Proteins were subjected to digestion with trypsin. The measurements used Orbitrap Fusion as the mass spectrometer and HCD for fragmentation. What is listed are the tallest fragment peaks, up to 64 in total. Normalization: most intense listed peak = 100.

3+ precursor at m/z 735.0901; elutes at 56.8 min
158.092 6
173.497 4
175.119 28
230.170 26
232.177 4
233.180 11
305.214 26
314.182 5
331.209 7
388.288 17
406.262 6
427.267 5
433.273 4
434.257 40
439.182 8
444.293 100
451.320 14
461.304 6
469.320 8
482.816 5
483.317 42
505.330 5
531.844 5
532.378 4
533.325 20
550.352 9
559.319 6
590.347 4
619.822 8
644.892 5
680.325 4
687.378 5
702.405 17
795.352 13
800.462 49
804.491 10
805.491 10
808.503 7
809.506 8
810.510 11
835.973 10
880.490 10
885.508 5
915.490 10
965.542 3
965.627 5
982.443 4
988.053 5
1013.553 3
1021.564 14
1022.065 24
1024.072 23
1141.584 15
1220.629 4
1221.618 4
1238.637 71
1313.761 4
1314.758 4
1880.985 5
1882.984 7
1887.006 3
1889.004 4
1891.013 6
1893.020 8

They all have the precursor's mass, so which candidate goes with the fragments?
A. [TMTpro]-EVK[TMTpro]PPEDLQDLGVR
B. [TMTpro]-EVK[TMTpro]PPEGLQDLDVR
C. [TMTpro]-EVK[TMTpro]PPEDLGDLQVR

Candidate A, [TMTpro]-EVK[TMTpro]PPEDLQDLGVR.

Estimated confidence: 0.99
Fragment assignments: 175.119 = y1 | 331.209 = y3 | 444.293 = y4 | 559.319 = y5 | 687.378 = y6 | 800.462 = y7 | 915.490 = y8 | 1141.584 = y10 | 1238.637 = y11 | 619.822 = y11++ | 835.973 = y12++ | 885.508 = y13++ | 434.257 = b1 | 533.325 = b2 | 965.627 = b3 | 483.317 = b3++ | 531.844 = b4++ | 644.892 = b6++ | 702.405 = b7++ | 880.490 = b10++ | 965.542 = b12++ | 158.092 = y1-NH3 | 314.182 = y3-NH3 | 427.267 = y4-NH3 | 1220.629 = y11-H2O | 1221.618 = y11-NH3 | 406.262 = a1 | 505.330 = a2 | 439.182 = internal-PPED | 532.378 = internal-VK[TMTpro] | 680.325 = internal-PPEDLQ | 305.214 = whole tag